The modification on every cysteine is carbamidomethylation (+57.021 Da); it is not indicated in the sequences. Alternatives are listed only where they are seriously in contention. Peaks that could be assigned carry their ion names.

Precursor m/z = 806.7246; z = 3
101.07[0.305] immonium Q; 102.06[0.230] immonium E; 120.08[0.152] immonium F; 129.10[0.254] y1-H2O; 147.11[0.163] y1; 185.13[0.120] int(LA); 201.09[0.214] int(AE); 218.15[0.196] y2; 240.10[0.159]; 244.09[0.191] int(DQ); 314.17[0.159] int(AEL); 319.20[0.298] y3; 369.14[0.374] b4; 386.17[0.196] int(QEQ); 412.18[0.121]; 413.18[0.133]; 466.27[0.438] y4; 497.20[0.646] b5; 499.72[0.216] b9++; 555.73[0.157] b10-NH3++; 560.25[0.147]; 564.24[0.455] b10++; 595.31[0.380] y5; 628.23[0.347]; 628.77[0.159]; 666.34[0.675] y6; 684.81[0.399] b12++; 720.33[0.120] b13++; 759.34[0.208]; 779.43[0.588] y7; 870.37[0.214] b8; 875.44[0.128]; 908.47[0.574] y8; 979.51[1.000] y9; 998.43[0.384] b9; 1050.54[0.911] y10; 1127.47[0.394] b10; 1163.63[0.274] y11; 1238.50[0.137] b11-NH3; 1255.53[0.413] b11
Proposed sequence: (pyro)-QAADQMKNQEQLAAELAEFTAK
Assignment confidence: confident, 99%
Also possible: none
Mods: cyclisation to pyroglutamate on the N-terminus; Calculated mass: 2417.1533 Da; Precursor error: -0.5 ppm; Intensity explained: 89%; Source protein: Radixin (RDX, P35241); Taxon: Homo sapiens; Precursor neutral mass: 2417.152 Da; Order not fixed by the main ion series: Q1-D4, M6-N8

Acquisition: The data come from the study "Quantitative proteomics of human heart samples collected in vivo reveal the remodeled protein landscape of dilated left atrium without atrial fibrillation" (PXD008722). The sample comes from Homo sapiens. Sample conditions: material: right atrium biopsy; clinical group: mitral valve regurgitation; fraction: 11. Protease used: trypsin. The measurements used Q Exactive as the mass spectrometer and HCD for fragmentation.